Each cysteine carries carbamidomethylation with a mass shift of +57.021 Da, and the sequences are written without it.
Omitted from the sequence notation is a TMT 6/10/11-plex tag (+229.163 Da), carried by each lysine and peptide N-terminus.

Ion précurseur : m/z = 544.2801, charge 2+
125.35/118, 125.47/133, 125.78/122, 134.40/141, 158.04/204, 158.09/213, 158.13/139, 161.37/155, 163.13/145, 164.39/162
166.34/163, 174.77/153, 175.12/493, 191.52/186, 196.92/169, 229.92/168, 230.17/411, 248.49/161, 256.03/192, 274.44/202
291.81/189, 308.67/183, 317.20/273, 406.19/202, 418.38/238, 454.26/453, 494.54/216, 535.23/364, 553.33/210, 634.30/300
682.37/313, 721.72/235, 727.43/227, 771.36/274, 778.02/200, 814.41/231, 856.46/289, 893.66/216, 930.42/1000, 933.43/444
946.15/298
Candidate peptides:
1) SHVECAR, 99%
Chemical formula: C41[13C]4H75N14[15N]O14S; Calculated mass: 1086.5443 Da; Mass error: +1.2 ppm; Bonds covered: 5 of 6; Protein match: WD40 repeat-containing protein SMU1 (SMU1, Q2TAY7); Measured neutral mass: 1086.546 Da; Order not fixed by the main ion series: C5-A6
Fragment annotation: 175.12 -> y(1) +R; 406.19 -> y(3) +CA; 535.23 -> y(4) +E; 634.30 -> y(5) +V; 771.36 -> y(6) +H; 317.20 -> b(1) +S; 454.26 -> b(2) +H; 553.33 -> b(3) +V; 682.37 -> b(4) +E; 158.09 -> y(1)-17; 230.17 -> intact tag

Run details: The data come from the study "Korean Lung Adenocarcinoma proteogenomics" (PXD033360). The biological material was derived from Homo sapiens. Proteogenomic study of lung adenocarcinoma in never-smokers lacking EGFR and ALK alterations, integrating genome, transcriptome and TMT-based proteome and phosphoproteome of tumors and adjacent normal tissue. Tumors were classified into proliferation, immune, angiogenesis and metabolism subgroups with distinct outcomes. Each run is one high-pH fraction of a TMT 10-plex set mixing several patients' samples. Conditions of this sample: material: lung tissue; clinical group: never-smoker lung adenocarcinoma without EGFR or ALK alteration; extract: tryptic peptides, high-pH reversed-phase fraction, global proteome; fraction: 16. Cleavage enzyme: trypsin. For these measurements the instrument was Q Exactive and fragmentation was done by HCD.